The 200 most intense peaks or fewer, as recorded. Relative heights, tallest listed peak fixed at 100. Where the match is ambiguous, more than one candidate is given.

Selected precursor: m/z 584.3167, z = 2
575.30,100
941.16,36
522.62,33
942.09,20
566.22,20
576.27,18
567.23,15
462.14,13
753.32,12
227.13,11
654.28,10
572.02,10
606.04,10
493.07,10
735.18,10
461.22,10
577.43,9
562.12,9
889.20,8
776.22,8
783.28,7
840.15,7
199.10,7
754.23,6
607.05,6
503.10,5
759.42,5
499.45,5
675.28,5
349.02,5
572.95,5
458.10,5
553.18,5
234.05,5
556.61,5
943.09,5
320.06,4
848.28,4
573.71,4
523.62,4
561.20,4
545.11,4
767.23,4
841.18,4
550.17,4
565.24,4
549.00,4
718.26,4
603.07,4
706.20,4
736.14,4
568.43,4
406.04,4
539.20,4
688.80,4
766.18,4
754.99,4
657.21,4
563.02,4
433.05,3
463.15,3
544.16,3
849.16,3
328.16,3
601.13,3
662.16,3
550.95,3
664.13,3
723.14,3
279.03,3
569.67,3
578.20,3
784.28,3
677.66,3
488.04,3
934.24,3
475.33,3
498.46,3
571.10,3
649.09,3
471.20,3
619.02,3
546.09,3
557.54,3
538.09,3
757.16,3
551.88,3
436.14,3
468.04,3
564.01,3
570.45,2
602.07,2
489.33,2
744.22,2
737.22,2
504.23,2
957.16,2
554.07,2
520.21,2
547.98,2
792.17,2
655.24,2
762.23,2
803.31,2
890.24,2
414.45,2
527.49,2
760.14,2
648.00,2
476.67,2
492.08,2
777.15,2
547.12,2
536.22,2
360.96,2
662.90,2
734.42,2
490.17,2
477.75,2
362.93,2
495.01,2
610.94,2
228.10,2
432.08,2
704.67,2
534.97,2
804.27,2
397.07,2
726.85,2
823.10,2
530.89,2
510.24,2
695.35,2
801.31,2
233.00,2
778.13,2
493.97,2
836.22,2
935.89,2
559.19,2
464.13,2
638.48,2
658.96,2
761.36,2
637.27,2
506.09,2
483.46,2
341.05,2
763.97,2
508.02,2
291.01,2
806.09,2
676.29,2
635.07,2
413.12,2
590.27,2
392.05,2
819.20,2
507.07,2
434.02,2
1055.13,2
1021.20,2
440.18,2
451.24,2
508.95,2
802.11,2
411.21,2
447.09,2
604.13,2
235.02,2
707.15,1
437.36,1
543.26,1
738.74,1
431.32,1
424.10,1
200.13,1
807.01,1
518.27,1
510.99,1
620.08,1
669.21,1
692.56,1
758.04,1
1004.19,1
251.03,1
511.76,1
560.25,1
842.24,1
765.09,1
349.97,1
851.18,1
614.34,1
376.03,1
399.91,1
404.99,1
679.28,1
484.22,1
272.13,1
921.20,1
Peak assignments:
199.10 a(2)
227.13 b(2)
234.05 y(2)
328.16 b(3)
406.04 y(4)
462.14 y(9)-H2O++
493.07 y(5)
493.97 y(5) M+1
544.16 b(5)-H2O
562.12 b(5)
563.02 b(5) M+1
575.30 precursor-H2O++
606.04 y(6)
657.21 b(6)-H2O
675.28 b(6)
676.29 b(6) M+1
735.18 y(7)-H2O
744.22 b(7)-H2O
753.32 y(7)
754.23 y(7) M+1
762.23 b(7)
840.15 y(8)
841.18 y(8) M+1
934.24 b(9)
941.16 y(9)
942.09 y(9) M+1
Plausible peptides:
  ILTSFISDGSK - 99%
Modifications: none
Monoisotopic mass: 1166.6183 Da
Precursor mass error: +0.5 ppm
Intensity explained: 35%
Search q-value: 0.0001
Neutral mass: 1166.619 Da
Order taken from the database: D8-G9, S10-K11

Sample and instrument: Proteins were subjected to digestion with trypsin. Ion dissociation was performed by CID. Low-resolution MS/MS; allow 0.5 m/z on fragment masses.